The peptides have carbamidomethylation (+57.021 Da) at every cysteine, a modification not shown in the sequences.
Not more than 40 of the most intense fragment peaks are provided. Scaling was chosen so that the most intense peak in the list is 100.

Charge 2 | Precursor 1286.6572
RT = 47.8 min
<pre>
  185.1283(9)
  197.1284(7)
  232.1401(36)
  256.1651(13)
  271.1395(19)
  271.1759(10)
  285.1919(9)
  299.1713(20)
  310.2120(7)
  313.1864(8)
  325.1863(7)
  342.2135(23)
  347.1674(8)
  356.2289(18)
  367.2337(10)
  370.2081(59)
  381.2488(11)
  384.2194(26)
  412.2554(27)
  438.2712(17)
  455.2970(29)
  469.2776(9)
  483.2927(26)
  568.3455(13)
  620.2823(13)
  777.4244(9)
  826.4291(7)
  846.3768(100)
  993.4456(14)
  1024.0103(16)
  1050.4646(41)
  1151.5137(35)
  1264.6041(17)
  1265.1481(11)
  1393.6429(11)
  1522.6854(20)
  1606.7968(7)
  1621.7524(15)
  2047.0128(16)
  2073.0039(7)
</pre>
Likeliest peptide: IAAAGVPVTK(carb)VEELTGFPECLDGR
Estimated probability: 85%
Mods: carbamylation on K10
Theoretical neutral mass: 2571.3003 Da
Precursor mass error: -0.2 ppm
Source protein: Bifunctional purine biosynthesis protein PurH (purH, Q9KY50)
Location: 49-72
Precursor neutral mass: 2571.300 Da
Residues whose order the peaks leave open: I1-A2, A4-V6, P7-K10, P18-E19, C20-L21, G23-R24
Peak identities: 185.1283 = b2; 197.1284 = int. VP; 232.1401 = y2; 256.1651 = b3; 271.1395 = int. AAAG; 271.1759 = int. K(carb)V; 299.1713 = int. AAGV; 325.1863 = int. AGVP; 347.1674 = y3; 455.2970 = a6; 469.2776 = int. PVTK(carb); 483.2927 = b6; 568.3455 = int. PVTK(carb)V; 620.2823 = y5; 846.3768 = y7; 993.4456 = y8; 1050.4646 = y9; 1151.5137 = y10; 1264.6041 = y11; 1393.6429 = y12; 1522.6854 = y13; 1621.7524 = y14; 2073.0039 = y18-17

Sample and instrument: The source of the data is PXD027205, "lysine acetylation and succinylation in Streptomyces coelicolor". The sample was sourced from Streptomyces coelicolor. Peptides were generated by digestion with trypsin. Recorded with HCD fragmentation (instrument: Q Exactive HF-X).